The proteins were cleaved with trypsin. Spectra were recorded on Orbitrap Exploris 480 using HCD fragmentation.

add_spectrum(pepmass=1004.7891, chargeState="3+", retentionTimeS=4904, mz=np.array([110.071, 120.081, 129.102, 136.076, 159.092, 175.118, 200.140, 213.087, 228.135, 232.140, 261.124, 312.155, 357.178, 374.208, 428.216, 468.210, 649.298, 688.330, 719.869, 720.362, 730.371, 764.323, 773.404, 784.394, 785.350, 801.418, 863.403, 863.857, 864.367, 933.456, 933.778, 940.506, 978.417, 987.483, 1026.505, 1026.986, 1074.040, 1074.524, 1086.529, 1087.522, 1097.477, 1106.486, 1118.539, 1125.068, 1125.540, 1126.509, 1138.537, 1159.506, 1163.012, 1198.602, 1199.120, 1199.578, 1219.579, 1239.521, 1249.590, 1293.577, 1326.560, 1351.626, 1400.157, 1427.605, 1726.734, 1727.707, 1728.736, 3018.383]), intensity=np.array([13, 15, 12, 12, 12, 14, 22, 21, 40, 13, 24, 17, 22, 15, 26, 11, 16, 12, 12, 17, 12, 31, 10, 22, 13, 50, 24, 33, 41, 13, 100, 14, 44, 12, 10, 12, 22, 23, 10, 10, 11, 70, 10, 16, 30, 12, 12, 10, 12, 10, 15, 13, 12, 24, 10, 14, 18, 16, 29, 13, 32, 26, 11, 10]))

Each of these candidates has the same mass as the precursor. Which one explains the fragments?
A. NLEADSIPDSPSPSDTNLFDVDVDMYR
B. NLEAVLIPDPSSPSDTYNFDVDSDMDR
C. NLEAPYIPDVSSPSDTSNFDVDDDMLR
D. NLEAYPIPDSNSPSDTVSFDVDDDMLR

Final answer: C, NLEAPYIPDVSSPSDTSNFDVDDDMLR.

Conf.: 0.99
Annotated peaks: {"immonium F": 120.08, "immonium Y": 136.08, "y1": 175.12, "a2": 200.14, "int PD": 213.09, "b2": 228.14, "int PY": 261.12, "int PDV": 312.16, "b3": 357.18, "int PYI": 374.21, "b4": 428.22, "y5": 649.30, "b6": 688.33, "y6": 764.32, "b7-NH3": 784.39, "b7": 801.42, "y7": 863.40, "y15++": 863.86, "y8": 978.42, "y20-H2O++": 1097.48, "y20++": 1106.49, "y21++": 1163.01, "b11": 1199.58, "y10": 1239.52, "y11": 1326.56, "y12": 1427.61, "y15": 1726.73}